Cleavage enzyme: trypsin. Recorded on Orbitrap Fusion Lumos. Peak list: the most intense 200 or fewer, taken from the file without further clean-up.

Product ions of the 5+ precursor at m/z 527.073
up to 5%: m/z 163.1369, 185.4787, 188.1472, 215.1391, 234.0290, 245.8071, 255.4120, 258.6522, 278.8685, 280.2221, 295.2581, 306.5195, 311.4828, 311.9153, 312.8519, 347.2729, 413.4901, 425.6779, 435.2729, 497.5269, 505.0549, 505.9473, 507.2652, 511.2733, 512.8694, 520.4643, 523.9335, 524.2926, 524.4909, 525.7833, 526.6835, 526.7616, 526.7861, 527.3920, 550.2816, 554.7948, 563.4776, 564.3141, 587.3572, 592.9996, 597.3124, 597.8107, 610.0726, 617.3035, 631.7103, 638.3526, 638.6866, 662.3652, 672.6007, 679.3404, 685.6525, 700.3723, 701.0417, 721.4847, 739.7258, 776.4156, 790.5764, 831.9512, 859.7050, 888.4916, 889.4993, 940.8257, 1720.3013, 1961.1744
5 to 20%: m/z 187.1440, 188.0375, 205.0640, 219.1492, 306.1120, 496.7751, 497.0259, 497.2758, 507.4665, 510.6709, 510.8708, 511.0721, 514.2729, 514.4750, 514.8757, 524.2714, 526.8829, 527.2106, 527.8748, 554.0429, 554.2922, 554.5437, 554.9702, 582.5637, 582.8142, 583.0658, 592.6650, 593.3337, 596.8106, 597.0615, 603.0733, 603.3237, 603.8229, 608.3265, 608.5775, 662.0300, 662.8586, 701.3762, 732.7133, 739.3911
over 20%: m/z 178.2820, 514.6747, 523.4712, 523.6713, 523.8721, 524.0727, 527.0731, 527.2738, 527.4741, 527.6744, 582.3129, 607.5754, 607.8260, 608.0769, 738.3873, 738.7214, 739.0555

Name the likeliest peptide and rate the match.
GM[Oxidation]TLNDAHIFVRPDQIKDEFIR (confidence 0.99)

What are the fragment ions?
y3 (435.2729) | y4 (564.3141) | y5 (679.3404) | y12^3 (505.9473) | y13^2 (831.9512) | y13^3 (554.9702) | y14^2 (888.4916) | y14^3 (592.6650) | y15^3 (638.3526) | y16^3 (662.0300) | y17^3 (700.3723) | y18^3 (738.3873) | b2 (205.0640) | b3 (306.1120) | precursor-64^5 (514.2729) | precursor-18^5 (523.4712) | precursor-17^5 (523.6713) | precursor^5 (527.0731) | precursor-64^5 iso1 (514.4750) | precursor-64^5 iso2 (514.6747) | precursor-64^5 iso3 (514.8757) | precursor-17^5 iso1 (523.8721) | precursor-17^5 iso2 (524.0727) | precursor-17^5 iso3 (524.2714) | precursor^5 iso1 (527.2738) | precursor^5 iso2 (527.4741) | precursor^5 iso3 (527.6744) | y14^3 iso1 (592.9996) | y14^3 iso2 (593.3337) | y15^3 iso1 (638.6866) | y16^3 iso1 (662.3652) | y18^3 iso1 (738.7214) | y18^3 iso2 (739.0555) | y18^3 iso3 (739.3911)

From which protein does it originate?
Threonine--tRNA ligase 1 (thrS, P18255), residues 382 to 403.

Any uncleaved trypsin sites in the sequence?
Yes, 1: after K17.

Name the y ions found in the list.
y3, y4, y5, y12, y13, y14, y15, y16, y17 and y18.

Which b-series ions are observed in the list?
b2 and b3.